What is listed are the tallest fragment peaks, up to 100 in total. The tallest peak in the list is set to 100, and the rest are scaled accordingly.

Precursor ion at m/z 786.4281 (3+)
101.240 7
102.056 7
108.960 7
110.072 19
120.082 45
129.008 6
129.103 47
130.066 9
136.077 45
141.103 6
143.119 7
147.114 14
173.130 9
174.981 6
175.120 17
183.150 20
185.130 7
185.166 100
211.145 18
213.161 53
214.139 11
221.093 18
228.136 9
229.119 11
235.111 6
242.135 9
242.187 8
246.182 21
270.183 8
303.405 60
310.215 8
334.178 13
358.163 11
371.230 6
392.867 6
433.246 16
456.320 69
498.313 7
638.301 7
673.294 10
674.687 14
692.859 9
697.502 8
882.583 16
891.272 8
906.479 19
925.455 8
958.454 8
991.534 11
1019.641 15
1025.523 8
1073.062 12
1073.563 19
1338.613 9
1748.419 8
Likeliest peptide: VIYGLGEFNDMVHANKIPIVK
Conf.: confident, 99%
Modified residues: none; Monoisotopic mass: 2356.2613 Da; Intensity explained: 68%; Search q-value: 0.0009
Fragment matches: y1 = 147.114 | y2 = 246.182 | y4 = 456.320 | y6 = 697.502 | y8 = 882.583 | y9 = 1019.641 | y16²⁺ = 906.479 | y18²⁺ = 991.534 | y19²⁺ = 1073.062 | b2 = 213.161 | b4 = 433.246 | y1-H2O = 129.103 | a2 = 185.166 | int(IP-CO) = 183.150 | int(IP) = 211.145 | int(YG) = 221.093 | int(GLG) = 228.136 | int(KI) = 242.187 | int(PIV) = 310.215 | int(IYG) = 334.178 | immonium E = 102.056 | immonium H = 110.072 | immonium F = 120.082 | immonium Y = 136.077 | y19²⁺+i = 1073.563

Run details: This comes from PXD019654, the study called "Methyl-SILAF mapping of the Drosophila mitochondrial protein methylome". Derived from Drosophila melanogaster. Digested with trypsin. Spectra were acquired by HCD fragmentation.